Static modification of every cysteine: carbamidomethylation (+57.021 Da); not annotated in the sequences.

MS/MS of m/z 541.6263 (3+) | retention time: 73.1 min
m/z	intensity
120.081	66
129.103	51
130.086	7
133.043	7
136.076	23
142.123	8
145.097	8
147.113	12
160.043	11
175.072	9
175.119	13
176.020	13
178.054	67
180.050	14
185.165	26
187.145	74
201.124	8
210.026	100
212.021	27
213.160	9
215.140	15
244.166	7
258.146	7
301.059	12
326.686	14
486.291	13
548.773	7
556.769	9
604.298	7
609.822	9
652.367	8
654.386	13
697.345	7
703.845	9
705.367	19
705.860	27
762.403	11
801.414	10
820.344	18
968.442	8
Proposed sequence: VLGSALDSIN[Deamidated]HSRPR 0.55
Precursor neutral mass: 1621.857 Da
Peak annotations: y1 = 175.119, a2 = 185.165, b2 = 213.160, y5++ = 326.686, y5 = 652.367, y13-NH3++ = 697.345, y13++ = 705.860, y14++ = 762.403

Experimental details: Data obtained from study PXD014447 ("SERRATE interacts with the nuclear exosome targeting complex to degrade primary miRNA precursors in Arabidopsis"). The analysed material came from Arabidopsis thaliana. Peptides were generated by digestion with trypsin. The instrument used was Q Exactive.